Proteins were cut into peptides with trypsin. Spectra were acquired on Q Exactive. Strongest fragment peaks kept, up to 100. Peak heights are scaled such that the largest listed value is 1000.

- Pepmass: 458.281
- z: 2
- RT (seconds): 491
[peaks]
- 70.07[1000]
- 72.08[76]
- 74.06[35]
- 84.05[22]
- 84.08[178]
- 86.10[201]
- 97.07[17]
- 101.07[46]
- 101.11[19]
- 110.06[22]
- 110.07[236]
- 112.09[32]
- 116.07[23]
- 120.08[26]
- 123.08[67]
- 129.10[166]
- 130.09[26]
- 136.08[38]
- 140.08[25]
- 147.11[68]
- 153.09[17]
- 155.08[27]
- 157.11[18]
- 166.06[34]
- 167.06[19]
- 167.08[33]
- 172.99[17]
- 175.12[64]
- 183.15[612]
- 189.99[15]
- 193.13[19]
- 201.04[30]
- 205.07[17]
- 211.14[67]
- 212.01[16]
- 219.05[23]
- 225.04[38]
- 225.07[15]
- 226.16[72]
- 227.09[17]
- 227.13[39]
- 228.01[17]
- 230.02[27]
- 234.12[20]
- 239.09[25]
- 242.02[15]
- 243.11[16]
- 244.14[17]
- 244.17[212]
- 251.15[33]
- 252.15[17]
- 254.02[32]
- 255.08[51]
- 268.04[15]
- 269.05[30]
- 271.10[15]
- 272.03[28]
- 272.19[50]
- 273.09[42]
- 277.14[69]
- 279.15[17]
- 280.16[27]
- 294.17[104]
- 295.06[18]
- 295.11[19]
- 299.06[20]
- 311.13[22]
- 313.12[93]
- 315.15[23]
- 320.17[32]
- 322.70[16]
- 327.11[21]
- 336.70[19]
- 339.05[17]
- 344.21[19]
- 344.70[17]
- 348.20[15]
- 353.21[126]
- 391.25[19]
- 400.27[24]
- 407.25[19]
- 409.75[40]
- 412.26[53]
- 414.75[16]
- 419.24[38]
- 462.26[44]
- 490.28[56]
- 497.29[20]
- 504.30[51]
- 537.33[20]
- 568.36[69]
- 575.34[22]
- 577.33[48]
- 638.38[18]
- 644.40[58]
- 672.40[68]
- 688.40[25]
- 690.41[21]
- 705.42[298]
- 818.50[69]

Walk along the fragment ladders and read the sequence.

The precursor is at m/z 458.281, its charge is 2+, and its neutral mass is 914.547 Da.

y ladder, read from the C-terminal end, beginning with water plus a proton (19.018):
y1 147.11: +128.09 = K
y2 244.17: +97.06 = P
y4 412.26: +168.09 = tentatively A + P, order unknown
y5 568.36: +156.10 = R
y6 705.42: +137.06 = H
y7 818.50: +113.08 = L/I
From the final y ion to the full peptide (MH+): 97.05 = P

b ladder (N-terminus first), start = proton (1.007):
b2 211.14: +210.13 = tentatively L/I + P, order unknown
b3 348.20: +137.06 = H
b4 504.30: +156.10 = R
b6 672.40: +168.10 = tentatively A + P, order unknown
Last b -> MH+ - H2O (whole peptide): 225.14 = tentatively K + P, order unknown

That gives PLHR(168.10 Da)PK; these steps do not settle the rest. Read L as L or I.

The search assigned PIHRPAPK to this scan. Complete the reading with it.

168.10 Da is PA, whose residues add up to 168.090.
Whole peptide: calculated 914.545 Da, measured 914.547.

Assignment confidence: very high, 98%
Fragment matches: 70.07 (imm. P) | 84.08 (imm. K-NH3) | 86.10 (imm. L/I) | 101.11 (imm. K) | 110.07 (imm. H) | 112.09 (imm. R-NH3) | 129.10 (y1-H2O) | 130.09 (y1-NH3) | 147.11 (y1) | 183.15 (a2) | 193.13 (b2-H2O) | 211.14 (b2) | 226.16 (y2-H2O) | 244.14 (b4-NH3^2+) | 244.17 (y2) | 251.15 (int(IH)) | 294.17 (int(HR)) | 336.70 (b6^2+) | 344.70 (y6-NH3^2+) | 348.20 (b3) | 353.21 (y6^2+) | 407.25 (int(IHR)) | 409.75 (y7^2+) | 412.26 (y4) | 462.26 (int(HRPA)) | 504.30 (b4) | 568.36 (y5) | 644.40 (a6) | 672.40 (b6) | 688.40 (y6-NH3) | 705.42 (y6) | 818.50 (y7)